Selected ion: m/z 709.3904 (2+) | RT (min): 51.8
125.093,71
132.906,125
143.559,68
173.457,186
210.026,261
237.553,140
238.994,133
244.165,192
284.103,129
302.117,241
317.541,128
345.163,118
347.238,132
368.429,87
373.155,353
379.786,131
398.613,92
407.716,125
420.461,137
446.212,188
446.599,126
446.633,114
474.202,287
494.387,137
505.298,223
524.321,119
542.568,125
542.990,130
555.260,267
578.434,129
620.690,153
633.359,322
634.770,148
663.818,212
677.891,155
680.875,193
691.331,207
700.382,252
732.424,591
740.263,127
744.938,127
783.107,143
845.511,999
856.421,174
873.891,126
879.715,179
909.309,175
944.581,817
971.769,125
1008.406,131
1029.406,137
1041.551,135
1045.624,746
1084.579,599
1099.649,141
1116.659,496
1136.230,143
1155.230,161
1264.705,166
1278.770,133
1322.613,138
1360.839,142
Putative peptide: GPM[+15.9949]ATVLVQSGTLK
Conf.: 99%
Modified residues: oxidation on M3
Molecular formula: C61H108N16O20S
Precursor error: +1.1 ppm
Backbone bonds with an ion: 8 of 13
Precursor neutral mass: 1416.766 Da
Order not shown by the fragments: P2-M3, S10-K14
Marked peaks: b3-18 = 284.103 | b3 = 302.117 | b4 = 373.155 | b5 = 474.202 | y5 = 505.298 | b6-18 = 555.260 | y6 = 633.359 | y13^2 = 680.875 | parent-18^2 = 700.382 | y7 = 732.424 | y8 = 845.511 | y9 = 944.581 | y10 = 1045.624 | y11 = 1116.659

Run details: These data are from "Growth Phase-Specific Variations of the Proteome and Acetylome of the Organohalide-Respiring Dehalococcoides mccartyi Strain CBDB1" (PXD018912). Taxon: Dehalococcoides mccartyi CBDB1. Conditions of this sample: strain: CBDB1; material: cells; medium: carbonate-buffered synthetic medium with acetate, hydrogen and 1,2,3-trichlorobenzene. Enzyme: trypsin.